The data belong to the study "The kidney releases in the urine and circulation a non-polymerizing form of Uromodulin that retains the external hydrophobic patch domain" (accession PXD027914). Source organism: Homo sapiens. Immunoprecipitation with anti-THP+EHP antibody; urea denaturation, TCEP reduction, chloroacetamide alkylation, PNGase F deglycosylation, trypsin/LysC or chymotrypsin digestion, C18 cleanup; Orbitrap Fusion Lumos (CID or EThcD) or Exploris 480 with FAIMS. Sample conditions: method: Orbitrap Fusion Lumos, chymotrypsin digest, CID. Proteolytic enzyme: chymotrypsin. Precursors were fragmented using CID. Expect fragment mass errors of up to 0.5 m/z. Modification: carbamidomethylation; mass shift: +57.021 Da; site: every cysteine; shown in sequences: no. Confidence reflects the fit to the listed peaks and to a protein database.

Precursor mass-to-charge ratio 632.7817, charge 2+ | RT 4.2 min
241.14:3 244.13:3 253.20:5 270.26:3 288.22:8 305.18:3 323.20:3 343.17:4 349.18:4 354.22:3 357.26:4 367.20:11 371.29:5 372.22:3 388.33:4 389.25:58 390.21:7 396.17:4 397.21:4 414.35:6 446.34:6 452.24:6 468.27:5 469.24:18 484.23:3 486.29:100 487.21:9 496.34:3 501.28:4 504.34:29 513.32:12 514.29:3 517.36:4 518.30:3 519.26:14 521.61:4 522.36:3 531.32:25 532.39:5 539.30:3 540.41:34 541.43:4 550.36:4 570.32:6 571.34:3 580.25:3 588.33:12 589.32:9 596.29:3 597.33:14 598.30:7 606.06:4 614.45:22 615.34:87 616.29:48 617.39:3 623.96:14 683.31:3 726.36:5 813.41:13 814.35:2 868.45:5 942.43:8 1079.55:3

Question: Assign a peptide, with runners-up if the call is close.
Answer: GQHESGSGKSSGF (near certain)

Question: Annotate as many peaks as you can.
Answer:
- b(3)-H2O, 305.18
- b(3), 323.20
- y(4), 397.21
- b(4), 452.24
- b(5)-NH3, 522.36
- y(11)-H2O++, 531.32
- b(5), 539.30
- y(11)++, 540.41
- b(6), 596.29
- prec-H2O++, 623.96
- b(7), 683.31
- y(8), 726.36
- y(9), 813.41
- y(9) 13C, 814.35
- b(9), 868.45
- y(10), 942.43
- y(11), 1079.55